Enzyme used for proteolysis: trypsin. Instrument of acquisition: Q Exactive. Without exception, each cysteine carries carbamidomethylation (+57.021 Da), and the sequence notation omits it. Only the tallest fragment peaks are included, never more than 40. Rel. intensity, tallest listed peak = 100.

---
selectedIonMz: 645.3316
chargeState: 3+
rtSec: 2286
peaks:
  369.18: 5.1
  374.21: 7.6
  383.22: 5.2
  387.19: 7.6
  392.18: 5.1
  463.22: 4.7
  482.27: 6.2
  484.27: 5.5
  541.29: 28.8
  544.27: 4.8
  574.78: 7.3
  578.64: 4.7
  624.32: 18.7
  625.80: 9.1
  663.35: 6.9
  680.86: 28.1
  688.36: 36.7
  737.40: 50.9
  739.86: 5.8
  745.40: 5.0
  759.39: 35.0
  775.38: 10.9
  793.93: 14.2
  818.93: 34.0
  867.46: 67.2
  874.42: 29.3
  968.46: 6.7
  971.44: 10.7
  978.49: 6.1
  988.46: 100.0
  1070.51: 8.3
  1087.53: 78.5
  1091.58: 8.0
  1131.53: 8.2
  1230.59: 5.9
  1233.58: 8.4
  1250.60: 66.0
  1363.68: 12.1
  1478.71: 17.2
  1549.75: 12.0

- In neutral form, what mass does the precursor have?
  1932.973 Da, calculated as (m/z − 1.00728) × 3.

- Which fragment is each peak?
  383.22	y(3) +AHR
484.27	y(4) +T
541.29	y(5) +G
688.36	y(6) +F
759.39	y(7) +A
874.42	y(8) +D
988.46	y(9) +N
1087.53	y(10) +V
544.27	y(10)^2
1250.60	y(11) +Y
625.80	y(11)^2
1363.68	y(12) +L
1478.71	y(13) +D
739.86	y(13)^2
1549.75	y(14) +A
775.38	y(14)^2
971.44	y(9)-NH3
1070.51	y(10)-NH3
1233.58	y(11)-NH3
392.18	int. DLY

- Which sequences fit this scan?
  LASLADLYVNDAFGTAHR (99%)

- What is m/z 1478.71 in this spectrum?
  You are looking at y(13) at m/z 1478.71, which corresponds to the last 13 residues (DLYVNDAFGTAHR), charge 1+.

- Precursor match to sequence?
  Theory gives m/z 645.3304; the error is then +1.9 ppm.